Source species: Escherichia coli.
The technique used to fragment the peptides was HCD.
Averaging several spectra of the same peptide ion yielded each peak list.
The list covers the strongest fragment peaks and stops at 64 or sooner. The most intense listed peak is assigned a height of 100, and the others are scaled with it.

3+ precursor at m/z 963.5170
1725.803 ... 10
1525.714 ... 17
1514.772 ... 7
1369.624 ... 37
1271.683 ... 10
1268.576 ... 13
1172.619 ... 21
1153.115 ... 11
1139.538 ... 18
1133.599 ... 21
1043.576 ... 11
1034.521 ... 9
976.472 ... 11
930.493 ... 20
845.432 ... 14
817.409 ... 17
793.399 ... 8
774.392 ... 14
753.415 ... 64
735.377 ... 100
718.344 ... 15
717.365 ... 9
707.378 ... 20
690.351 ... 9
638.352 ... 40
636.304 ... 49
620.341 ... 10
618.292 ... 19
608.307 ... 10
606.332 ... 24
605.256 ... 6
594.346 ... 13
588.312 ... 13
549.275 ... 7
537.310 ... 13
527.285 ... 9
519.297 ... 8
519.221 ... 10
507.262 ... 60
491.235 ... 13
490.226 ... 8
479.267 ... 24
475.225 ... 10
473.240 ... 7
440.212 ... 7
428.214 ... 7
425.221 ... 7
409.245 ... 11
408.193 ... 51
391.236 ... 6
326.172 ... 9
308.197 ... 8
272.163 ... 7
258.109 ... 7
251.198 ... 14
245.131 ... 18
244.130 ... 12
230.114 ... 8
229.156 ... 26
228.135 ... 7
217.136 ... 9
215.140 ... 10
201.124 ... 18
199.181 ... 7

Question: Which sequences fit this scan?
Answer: LLDLEHQNAVKLDQVEILVLDEADR, probability 0.99

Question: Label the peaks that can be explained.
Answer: y4 (490.23); y5 (605.26); y6 (718.34); y7 (817.41); y8 (930.49); y9 (1043.58); y10 (1172.62); y11 (1271.68); y13 (1514.77); y20++ (1153.12); b9 (1034.52); b10 (1133.60); b8-H2O++ (473.24); a2 (199.18)

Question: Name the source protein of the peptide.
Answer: ATP-dependent RNA helicase RhlE (rhlE, P25888), residues 136 to 160.